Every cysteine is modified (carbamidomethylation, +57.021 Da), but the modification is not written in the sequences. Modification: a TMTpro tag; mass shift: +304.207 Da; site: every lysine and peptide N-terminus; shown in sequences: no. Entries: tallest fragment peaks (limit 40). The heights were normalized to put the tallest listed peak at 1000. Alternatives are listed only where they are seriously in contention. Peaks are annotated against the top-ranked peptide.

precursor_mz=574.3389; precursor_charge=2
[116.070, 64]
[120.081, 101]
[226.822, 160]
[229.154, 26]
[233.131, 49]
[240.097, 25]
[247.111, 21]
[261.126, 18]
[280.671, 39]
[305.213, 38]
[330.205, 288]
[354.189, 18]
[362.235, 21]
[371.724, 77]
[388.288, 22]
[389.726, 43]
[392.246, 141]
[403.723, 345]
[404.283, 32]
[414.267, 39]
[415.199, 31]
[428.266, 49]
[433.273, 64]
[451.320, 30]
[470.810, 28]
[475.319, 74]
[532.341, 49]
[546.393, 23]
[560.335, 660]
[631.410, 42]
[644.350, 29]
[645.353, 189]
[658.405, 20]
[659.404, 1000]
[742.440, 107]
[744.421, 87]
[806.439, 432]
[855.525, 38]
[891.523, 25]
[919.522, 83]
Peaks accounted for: 116.070 [y1] | 229.154 [y2] | 392.246 [b1] | 560.335 [b3] | 659.404 [b4] | 806.439 [b5] | 919.522 [b6] | 742.440 [b5-CH4SO] | 855.525 [b6-CH4SO] | 532.341 [a3] | 631.410 [a4] | 891.523 [a6] | 233.131 [M(ox)L-CO internal] | 247.111 [VM(ox) internal] | 261.126 [M(ox)L internal] | 415.199 [PAVM(ox) internal] | 305.213 [intact tag]
First choice: SPAVM(ox)LLP
Estimated probability: 0.99
Mods: oxidation on M5 | Chemical formula: C46[13C]7H91N9[15N]2O14S | Monoisotopic mass: 1146.6643 Da | Share of listed intensity explained: 61% | Bond coverage: 6 of 7 | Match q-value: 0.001 | Protein match: PA14 domain-containing protein (Bd3184, Q6MIH4) | Protein positions: 385-392 | Taxon: Bdellovibrio bacteriovorus | Residues the ladder does not order: P2-A3

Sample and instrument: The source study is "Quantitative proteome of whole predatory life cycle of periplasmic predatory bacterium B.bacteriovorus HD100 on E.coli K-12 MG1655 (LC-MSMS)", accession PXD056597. The sample under study is from Bdellovibrio bacteriovorus HD100. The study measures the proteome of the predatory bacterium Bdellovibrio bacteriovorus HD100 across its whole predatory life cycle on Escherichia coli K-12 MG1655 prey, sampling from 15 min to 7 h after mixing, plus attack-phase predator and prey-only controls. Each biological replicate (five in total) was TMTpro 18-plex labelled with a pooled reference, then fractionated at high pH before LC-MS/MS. Experimental condition: strain: HD100 and K-12 MG1655; material: cell pellet; genotype: wild type; medium: Ca/HEPES buffer. Protease used: trypsin. Recorded on Orbitrap Fusion Lumos.